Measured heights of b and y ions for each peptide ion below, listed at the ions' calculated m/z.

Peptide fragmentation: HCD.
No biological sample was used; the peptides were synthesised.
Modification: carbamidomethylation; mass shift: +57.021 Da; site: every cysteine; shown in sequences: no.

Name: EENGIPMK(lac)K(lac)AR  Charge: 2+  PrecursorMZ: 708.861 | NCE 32
{175.119, 6.4} <y1>
{246.156, 1.6} <y2>
{259.092, 6.2} <b2>
{373.135, 1.5} <b3>
{389.218, 0.6} <y5^2+>
{430.157, 9.8} <b4>
{437.744, 11.3} <y6^2+>
{446.272, 2.4} <y3>
{543.241, 1.4} <b5>
{646.388, 3.6} <y4>
{777.429, 3.0} <y5>
{874.482, 100.0} <y6>
{987.566, 1.5} <y7>
{1044.587, 3.4} <y8>
{1158.630, 3.0} <y9>
{1171.566, 0.4} <b9>

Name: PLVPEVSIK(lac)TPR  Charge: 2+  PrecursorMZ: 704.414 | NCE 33
{175.119, 5.1} <y1>
{211.144, 64.5} <b2>
{272.172, 2.0} <y2>
{310.213, 10.9} <b3>
{373.219, 1.7} <y3>
{387.229, 0.1} <y6^2+>
{407.265, 0.6} <b4>
{436.764, 0.1} <y7^2+>
{536.308, 0.3} <b5>
{549.811, 8.0} <y9^2+>
{573.336, 3.6} <y4>
{599.346, 1.2} <y10^2+>
{635.376, 0.2} <b6>
{686.420, 2.5} <y5>
{773.452, 11.2} <y6>
{872.520, 11.6} <y7>
{1001.563, 6.1} <y8>
{1098.615, 100.0} <y9>
{1197.684, 8.0} <y10>
{1310.768, 1.8} <y11>

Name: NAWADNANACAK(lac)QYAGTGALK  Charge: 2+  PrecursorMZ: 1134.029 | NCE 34
{147.113, 32.4} <y1>
{186.087, 42.0} <b2>
{260.197, 31.1} <y2>
{372.167, 100.0} <b3>
{388.255, 36.9} <y4>
{443.204, 26.0} <b4>
{546.325, 70.7} <y6>
{558.231, 24.1} <b5>
{617.362, 56.7} <y7>
{780.425, 75.8} <y8>
{908.484, 34.6} <y9>
{1108.600, 27.3} <y10>

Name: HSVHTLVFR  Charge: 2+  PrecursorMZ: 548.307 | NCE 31
{175.119, 100.0} <y1>
{225.098, 68.9} <b2>
{322.187, 8.8} <y2>
{324.167, 22.0} <b3>
{338.182, 6.4} <b6^2+>
{386.727, 7.5} <y6^2+>
{421.256, 4.7} <y3>
{436.261, 1.7} <y7^2+>
{461.251, 11.6} <b8^2+>
{479.777, 6.1} <y8^2+>
{534.340, 15.8} <y4>
{562.273, 2.4} <b5>
{635.388, 21.1} <y5>
{675.357, 4.7} <b6>
{772.446, 50.1} <y6>
{774.426, 10.4} <b7>
{871.515, 62.9} <y7>
{921.494, 0.7} <b8>
{958.547, 38.9} <y8>

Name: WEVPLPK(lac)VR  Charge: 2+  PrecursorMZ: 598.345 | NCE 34
{175.119, 8.3} <y1>
{286.182, 4.0} <y4^2+>
{316.129, 47.9} <b2>
{391.250, 3.9} <y6^2+>
{415.198, 4.0} <b3>
{440.784, 0.9} <y7^2+>
{474.303, 2.1} <y3>
{571.356, 21.6} <y4>
{684.440, 5.4} <y5>
{781.493, 100.0} <y6>
{880.561, 20.9} <y7>
{1009.604, 7.4} <y8>

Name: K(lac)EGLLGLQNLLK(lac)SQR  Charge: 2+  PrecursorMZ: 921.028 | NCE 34
{175.119, 26.7} <y1>
{303.178, 8.5} <y2>
{330.166, 27.7} <b2>
{387.187, 58.2} <b3>
{390.210, 26.9} <y3>
{500.271, 14.3} <b4>
{590.326, 22.6} <y4>
{670.377, 5.1} <b6>
{703.410, 20.2} <y5>
{816.494, 7.5} <y6>
{930.537, 28.0} <y7>
{1058.595, 31.8} <y8>
{1171.679, 11.8} <y9>
{1228.701, 100.0} <y10>
{1341.785, 46.0} <y11>
{1454.869, 6.0} <y12>
{1511.890, 17.2} <y13>

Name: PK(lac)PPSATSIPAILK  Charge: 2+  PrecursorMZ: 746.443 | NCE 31
{147.113, 14.8} <y1>
{260.197, 10.6} <y2>
{298.176, 72.4} <b2>
{373.281, 2.7} <y3>
{376.203, 1.9} <b7^2+>
{395.229, 2.1} <b3>
{419.719, 0.5} <b8^2+>
{421.771, 0.3} <y8^2+>
{444.318, 0.6} <y4>
{524.787, 0.8} <b10^2+>
{541.371, 24.8} <y5>
{549.332, 4.2} <y11^2+>
{560.306, 0.6} <b11^2+>
{597.858, 100.0} <y12^2+>
{650.351, 1.0} <b6>
{654.455, 2.1} <y6>
{673.390, 0.4} <b13^2+>
{697.916, 2.2} <y13^2+>
{741.487, 1.6} <y7>
{751.398, 1.5} <b7>
{838.430, 0.6} <b8>
{842.535, 4.9} <y8>
{913.572, 2.6} <y9>
{951.515, 3.7} <b9>
{1000.604, 3.5} <y10>
{1097.656, 9.2} <y11>
{1119.604, 1.5} <b11>
{1194.709, 53.9} <y12>
{1345.773, 1.0} <b13>

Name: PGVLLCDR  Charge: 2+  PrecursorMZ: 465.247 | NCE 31
{155.081, 100.0} <b2>
{175.119, 60.5} <y1>
{254.150, 54.2} <b3>
{290.146, 7.9} <y2>
{367.234, 11.2} <b4>
{388.210, 0.4} <y6^2+>
{450.177, 23.1} <y3>
{480.318, 2.7} <b5>
{563.261, 63.1} <y4>
{676.345, 79.9} <y5>
{755.376, 2.4} <b7>
{775.413, 35.6} <y6>
{832.435, 82.9} <y7>

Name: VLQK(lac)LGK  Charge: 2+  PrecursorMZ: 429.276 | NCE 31
{147.113, 13.6} <y1>
{204.134, 32.6} <y2>
{213.160, 42.6} <b2>
{259.171, 0.8} <y4^2+>
{271.171, 0.2} <b4^2+>
{317.218, 29.1} <y3>
{323.200, 4.7} <y5^2+>
{341.218, 6.5} <b3>
{379.742, 17.7} <y6^2+>
{517.334, 40.9} <y4>
{541.334, 3.0} <b4>
{645.393, 100.0} <y5>
{654.419, 1.0} <b5>
{711.440, 1.8} <b6>
{758.477, 59.6} <y6>

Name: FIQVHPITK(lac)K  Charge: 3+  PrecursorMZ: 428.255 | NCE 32
{147.113, 21.1} <y1>
{261.160, 16.7} <b2>
{281.184, 0.2} <y4^2+>
{329.710, 14.0} <y5^2+>
{347.229, 10.4} <y2>
{389.218, 13.9} <b3>
{398.240, 37.8} <y6^2+>
{447.774, 7.8} <y7^2+>
{448.277, 24.8} <y3>
{488.287, 1.0} <b4>
{511.803, 21.8} <y8^2+>
{561.361, 9.6} <y4>
{568.345, 34.2} <y9^2+>
{625.346, 0.7} <b5>
{658.413, 100.0} <y5>
{795.472, 19.2} <y6>
{835.482, 0.5} <b7>
{894.541, 8.3} <y7>
{1022.599, 0.2} <y8>

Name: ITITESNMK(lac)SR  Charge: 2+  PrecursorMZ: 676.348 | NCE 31
{175.119, 46.2} <y1>
{215.139, 86.9} <b2>
{262.151, 12.4} <y2>
{354.179, 0.8} <y5^2+>
{429.271, 2.3} <b4>
{462.216, 4.2} <y7^2+>
{462.267, 15.9} <y3>
{569.282, 4.3} <y9^2+>
{593.308, 2.8} <y4>
{645.345, 9.5} <b6>
{707.350, 14.3} <y5>
{759.388, 0.5} <b7>
{794.383, 61.4} <y6>
{890.429, 3.0} <b8>
{923.425, 45.4} <y7>
{1024.473, 100.0} <y8>
{1137.557, 45.8} <y9>
{1238.604, 11.8} <y10>

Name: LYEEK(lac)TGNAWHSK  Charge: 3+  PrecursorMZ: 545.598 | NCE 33
{147.113, 64.3} <y1>
{234.145, 60.6} <y2>
{277.155, 42.4} <b2>
{371.204, 67.1} <y3>
{406.197, 7.5} <b3>
{535.240, 7.8} <b4>
{550.778, 27.3} <y9^2+>
{557.283, 42.3} <y4>
{615.299, 13.7} <y10^2+>
{628.320, 35.5} <y5>
{679.820, 10.1} <y11^2+>
{742.363, 26.8} <y6>
{761.352, 34.2} <y12^2+>
{799.385, 83.8} <y7>
{893.425, 31.4} <b7>
{900.432, 100.0} <y8>
{1100.548, 27.7} <y9>
{1229.591, 18.8} <y10>

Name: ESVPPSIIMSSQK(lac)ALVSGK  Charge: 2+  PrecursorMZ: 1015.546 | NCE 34
{147.113, 13.3} <y1>
{204.134, 8.9} <y2>
{217.082, 5.0} <b2>
{291.166, 21.5} <y3>
{316.150, 5.5} <b3>
{390.235, 12.4} <y4>
{503.319, 3.5} <y5>
{574.356, 3.9} <y6>
{857.974, 4.2} <y16^2+>
{1320.719, 100.0} <y12>
{1433.803, 45.0} <y13>

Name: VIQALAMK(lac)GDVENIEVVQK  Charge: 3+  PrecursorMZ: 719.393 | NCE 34
{147.113, 74.7} <y1>
{213.160, 56.6} <b2>
{275.171, 56.1} <y2>
{341.218, 91.0} <b3>
{374.240, 70.1} <y3>
{412.255, 82.9} <b4>
{473.308, 63.6} <y4>
{525.340, 38.3} <b5>
{596.377, 58.3} <b6>
{602.351, 100.0} <y5>
{715.435, 35.6} <y6>
{727.417, 18.4} <b7>
{829.478, 79.4} <y7>
{927.533, 12.5} <b8>
{958.520, 72.9} <y8>
{1057.589, 16.3} <y9>
{1099.582, 9.0} <b10>
{1172.616, 12.4} <y10>
{1229.637, 63.8} <y11>
{1429.753, 15.9} <y12>